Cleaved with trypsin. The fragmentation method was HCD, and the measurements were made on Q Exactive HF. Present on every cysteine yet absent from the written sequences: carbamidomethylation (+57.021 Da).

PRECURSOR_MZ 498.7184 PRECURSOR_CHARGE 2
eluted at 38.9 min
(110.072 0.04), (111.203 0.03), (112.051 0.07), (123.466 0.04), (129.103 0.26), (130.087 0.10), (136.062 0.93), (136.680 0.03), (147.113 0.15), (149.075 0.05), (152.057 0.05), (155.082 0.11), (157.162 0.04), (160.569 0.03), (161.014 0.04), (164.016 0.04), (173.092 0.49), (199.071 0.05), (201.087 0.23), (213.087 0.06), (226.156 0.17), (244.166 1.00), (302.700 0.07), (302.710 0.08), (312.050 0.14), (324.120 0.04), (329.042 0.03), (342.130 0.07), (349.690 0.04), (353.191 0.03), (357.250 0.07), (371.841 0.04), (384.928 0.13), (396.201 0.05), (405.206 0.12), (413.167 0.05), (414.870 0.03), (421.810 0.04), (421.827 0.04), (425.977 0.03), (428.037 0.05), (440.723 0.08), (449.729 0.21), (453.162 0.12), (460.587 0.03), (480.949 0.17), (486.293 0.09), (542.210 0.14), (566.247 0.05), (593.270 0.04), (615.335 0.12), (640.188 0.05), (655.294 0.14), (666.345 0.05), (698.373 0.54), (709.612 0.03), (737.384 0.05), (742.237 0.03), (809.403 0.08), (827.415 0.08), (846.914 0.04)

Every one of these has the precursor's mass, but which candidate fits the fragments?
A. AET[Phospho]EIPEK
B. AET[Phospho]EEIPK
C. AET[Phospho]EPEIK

Option B. The b and y ions that match come to 4 for A, 7 for B and 4 for C.

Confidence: 0.99
Annotation:
y1-H2O 129.103
y1-NH3 130.087
y1 147.113
a2 173.092
b2 201.087
y2-H2O 226.156
y2 244.166
y6-H3PO4^2+ 349.690
y3 357.250
b4-H3PO4 413.167
prec-H3PO4^2+ 449.729
y4 486.293
b5-H3PO4 542.210
y5 615.335
b5 640.188
b6-H3PO4 655.294
y6-H3PO4 698.373
y7-H3PO4 827.415